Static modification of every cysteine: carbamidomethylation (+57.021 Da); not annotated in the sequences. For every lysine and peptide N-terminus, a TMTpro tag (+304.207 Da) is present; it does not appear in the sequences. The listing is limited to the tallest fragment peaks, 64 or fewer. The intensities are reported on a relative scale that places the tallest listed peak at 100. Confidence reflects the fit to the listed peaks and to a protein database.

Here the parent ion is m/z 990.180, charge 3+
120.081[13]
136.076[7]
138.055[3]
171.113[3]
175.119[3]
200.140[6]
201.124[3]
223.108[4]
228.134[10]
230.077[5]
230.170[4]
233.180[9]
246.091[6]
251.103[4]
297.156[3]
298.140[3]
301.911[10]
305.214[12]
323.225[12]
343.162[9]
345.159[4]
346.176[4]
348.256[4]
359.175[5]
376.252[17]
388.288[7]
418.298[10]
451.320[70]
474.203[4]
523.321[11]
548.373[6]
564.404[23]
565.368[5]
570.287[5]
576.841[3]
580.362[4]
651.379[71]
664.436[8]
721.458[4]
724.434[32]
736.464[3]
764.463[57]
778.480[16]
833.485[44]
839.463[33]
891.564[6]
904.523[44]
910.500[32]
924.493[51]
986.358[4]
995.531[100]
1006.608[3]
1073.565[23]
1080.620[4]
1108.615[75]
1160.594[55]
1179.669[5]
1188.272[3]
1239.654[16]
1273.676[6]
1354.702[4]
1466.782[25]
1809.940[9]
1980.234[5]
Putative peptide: AFQICAIMNLDNISYADCLK
P(correct): 99%
PTMs: only the fixed ones | Molecular formula: C118[13C]14H212N28[15N]4O38S3 | Calculated monoisotopic mass: 2967.5154 Da | Precursor neutral mass: 2967.518 Da
Ion assignments:
mz,ion
120.081,imm. F
136.076,imm. Y
200.140,int NL-CO
201.124,int IS
223.108,int SY-CO
228.134,int NL
230.077,int DN
246.091,int MN
251.103,int SY
305.214,whole tag
343.162,int NLD
345.159,int ICA
348.256,a1
359.175,int IMN
376.252,b1
451.320,y1
474.203,int MNLD
523.321,b2
564.404,y2
651.379,b3
724.434,y3
736.464,a4
764.463,b4
839.463,y4
910.500,y5
924.493,b5
995.531,b6
1073.565,y6
1080.620,a7
1108.615,b7
1160.594,y7
1239.654,b8
1273.676,y8
1466.782,b10

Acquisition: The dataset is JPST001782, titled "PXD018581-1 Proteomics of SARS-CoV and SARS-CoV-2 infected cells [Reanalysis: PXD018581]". Conditions of this sample: organism: Homo sapiens; strain: H1299; material: cells. The protease used was trypsin. MS used: Q Exactive HF-X.